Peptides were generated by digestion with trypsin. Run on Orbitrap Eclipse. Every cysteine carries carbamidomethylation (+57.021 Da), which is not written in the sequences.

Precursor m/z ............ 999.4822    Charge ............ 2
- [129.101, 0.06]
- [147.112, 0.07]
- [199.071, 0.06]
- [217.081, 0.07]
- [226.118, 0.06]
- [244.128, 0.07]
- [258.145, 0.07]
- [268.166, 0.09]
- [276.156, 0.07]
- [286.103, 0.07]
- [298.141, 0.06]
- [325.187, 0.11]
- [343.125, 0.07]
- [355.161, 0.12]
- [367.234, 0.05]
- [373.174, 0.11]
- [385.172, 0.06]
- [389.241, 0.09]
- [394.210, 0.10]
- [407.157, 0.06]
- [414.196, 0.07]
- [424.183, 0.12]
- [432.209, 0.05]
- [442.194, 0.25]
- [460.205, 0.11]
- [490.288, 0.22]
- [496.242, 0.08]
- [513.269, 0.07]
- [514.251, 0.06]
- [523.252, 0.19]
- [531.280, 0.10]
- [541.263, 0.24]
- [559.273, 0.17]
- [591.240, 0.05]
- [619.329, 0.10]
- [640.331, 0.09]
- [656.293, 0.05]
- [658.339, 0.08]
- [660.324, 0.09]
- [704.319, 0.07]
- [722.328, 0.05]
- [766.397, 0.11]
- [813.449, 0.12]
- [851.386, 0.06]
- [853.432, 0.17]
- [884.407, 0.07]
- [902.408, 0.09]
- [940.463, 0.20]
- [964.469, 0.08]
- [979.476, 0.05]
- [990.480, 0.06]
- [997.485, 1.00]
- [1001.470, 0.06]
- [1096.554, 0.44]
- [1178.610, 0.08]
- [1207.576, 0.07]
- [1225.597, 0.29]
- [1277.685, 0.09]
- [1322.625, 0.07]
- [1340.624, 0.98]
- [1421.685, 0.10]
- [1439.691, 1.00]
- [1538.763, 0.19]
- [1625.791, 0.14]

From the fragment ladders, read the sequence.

The precursor at m/z 999.4822 with charge 2+ has a neutral mass of 1996.950 Da.

y ladder, starting at 19.018 for water plus a proton, read from the C-terminus:
y1 147.112: +128.094 = K
y2 276.156: +129.044 = E
y3 389.241: +113.085 = L/I
y4 490.288: +101.047 = T
y5 619.329: +129.041 = E
y6 766.397: +147.068 = F
y7 853.432: +87.035 = S
y8 940.463: +87.031 = S
y9 997.485: +57.022 = G
y10 1096.554: +99.069 = V
y11 1225.597: +129.043 = E
y12 1340.624: +115.027 = D
y13 1439.691: +99.067 = V
y14 1538.763: +99.072 = V
y15 1625.791: +87.028 = S
Remainder from the last y ion to MH+: 372.17 = a gap consistent with W + W

b ladder, read from the N-terminal end, beginning with a proton (1.007):
b? 244.128: +243.121 = a gap (could be D + K, or G + W, or R + S, in either order)
b? 373.174: +129.046 = E
b? 460.205: +87.031 = S
b? 559.273: +99.068 = V
b? 658.339: +99.066 = V
b? 902.408: +244.069 = a gap (could be D + E, or M(+15.99) + P, in either order)

Putting the steps together: [243.121]ESVVDEVGSSFETLEK. This is not a full sequence. Any L could be I.

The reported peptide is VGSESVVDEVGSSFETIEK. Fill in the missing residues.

VGS weighs 243.122, for the gap of 243.121.
The peptide's calculated mass is 1996.948 Da.

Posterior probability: 0.99
Ion assignments:
y9: 997.49
y13: 1439.69
y12: 1340.62
y10: 1096.55
y11: 1225.60
b5-H2O: 442.19
b6-H2O: 541.26
y4: 490.29
y8: 940.46
y14: 1538.76
y7: 853.43
b6: 559.27
y15: 1625.79
b4-H2O: 355.16
b5: 460.21
y6: 766.40
b4: 373.17
y13-H2O: 1421.69
y5: 619.33
a6: 531.28
b9: 902.41
b7-H2O: 640.33
y3: 389.24
b7: 658.34
y2-H2O: 258.15
b9-H2O: 884.41
y11-H2O: 1207.58
y2: 276.16
internal SE: 217.08
y1: 147.11
b3: 244.13
b3-H2O: 226.12
a2: 129.10
internal SE-H2O: 199.07
p-H2O++: 990.48
y9-H2O: 979.48
a5: 432.21